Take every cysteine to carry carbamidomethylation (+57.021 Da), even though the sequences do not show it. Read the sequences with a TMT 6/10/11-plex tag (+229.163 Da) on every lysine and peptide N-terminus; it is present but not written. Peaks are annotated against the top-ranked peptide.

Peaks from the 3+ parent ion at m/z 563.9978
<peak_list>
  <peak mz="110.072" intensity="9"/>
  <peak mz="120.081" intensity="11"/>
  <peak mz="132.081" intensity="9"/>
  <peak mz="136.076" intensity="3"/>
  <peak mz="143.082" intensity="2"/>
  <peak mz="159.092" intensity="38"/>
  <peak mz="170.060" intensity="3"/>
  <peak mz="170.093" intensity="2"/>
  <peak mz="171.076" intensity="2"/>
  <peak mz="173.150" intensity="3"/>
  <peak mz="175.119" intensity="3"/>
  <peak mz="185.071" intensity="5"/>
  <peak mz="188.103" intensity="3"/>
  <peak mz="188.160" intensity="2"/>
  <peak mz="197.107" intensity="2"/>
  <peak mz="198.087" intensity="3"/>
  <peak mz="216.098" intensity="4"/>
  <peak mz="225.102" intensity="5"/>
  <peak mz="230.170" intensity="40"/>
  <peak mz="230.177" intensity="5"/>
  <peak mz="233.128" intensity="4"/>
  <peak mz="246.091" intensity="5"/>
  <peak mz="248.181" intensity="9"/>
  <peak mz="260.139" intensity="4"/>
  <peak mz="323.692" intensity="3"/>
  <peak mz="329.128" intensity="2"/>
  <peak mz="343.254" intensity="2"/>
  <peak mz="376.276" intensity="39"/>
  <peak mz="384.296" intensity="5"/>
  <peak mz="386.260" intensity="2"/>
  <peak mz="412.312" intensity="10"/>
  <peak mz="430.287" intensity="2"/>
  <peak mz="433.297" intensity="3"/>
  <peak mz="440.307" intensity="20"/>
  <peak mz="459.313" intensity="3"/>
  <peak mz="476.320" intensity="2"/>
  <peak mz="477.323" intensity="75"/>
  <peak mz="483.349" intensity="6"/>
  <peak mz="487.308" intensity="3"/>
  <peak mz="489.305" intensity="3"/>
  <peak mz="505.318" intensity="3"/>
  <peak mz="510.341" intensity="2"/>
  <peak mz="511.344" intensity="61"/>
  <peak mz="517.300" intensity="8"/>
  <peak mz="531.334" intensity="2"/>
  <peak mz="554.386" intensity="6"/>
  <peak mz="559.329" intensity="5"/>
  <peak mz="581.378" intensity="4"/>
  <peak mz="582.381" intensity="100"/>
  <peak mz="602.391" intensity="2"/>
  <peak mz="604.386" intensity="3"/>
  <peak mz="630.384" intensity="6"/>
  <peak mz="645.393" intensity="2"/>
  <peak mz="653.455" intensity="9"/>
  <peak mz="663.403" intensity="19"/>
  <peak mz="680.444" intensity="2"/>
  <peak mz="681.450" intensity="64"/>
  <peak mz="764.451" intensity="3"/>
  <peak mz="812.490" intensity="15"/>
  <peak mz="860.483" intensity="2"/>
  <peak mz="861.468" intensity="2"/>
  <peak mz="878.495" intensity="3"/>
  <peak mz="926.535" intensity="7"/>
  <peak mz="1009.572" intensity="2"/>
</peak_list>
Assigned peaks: [(376.28, "y1"), (477.32, "y2"), (663.40, "y3"), (764.45, "y4"), (878.50, "y5"), (440.31, "b2"), (511.34, "b3"), (582.38, "b4"), (681.45, "b5"), (812.49, "b6"), (926.54, "b7"), (459.31, "y2-H2O"), (645.39, "y3-H2O"), (323.69, "y3-NH3 2+"), (860.48, "y5-H2O"), (861.47, "y5-NH3"), (1009.57, "b8-H2O"), (412.31, "a2"), (483.35, "a3"), (554.39, "a4"), (653.46, "a5"), (143.08, "int AA"), (188.10, "int NT-CO"), (198.09, "int NT-H2O"), (216.10, "int NT"), (246.09, "int MN"), (159.09, "Imm-W"), (230.17, "cleaved tag")]
Top hit: PIAAVMNTWTK
Confidence: 99%
Modified residues: only the fixed ones | Molecular formula: C72[13C]8H130N16[15N]2O19S | Calculated monoisotopic mass: 1688.9689 Da | Mass error: +1.6 ppm | Matched intensity: 79% | Protein: Puromycin-sensitive aminopeptidase (NPEPPS, P55786) | Organism: Homo sapiens | Observed mass: 1688.972 Da | Order taken from the database: P1-I2

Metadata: Sample: Homo sapiens. Protease: trypsin. Instrument used: Q Exactive HF. Fragmentation used: HCD.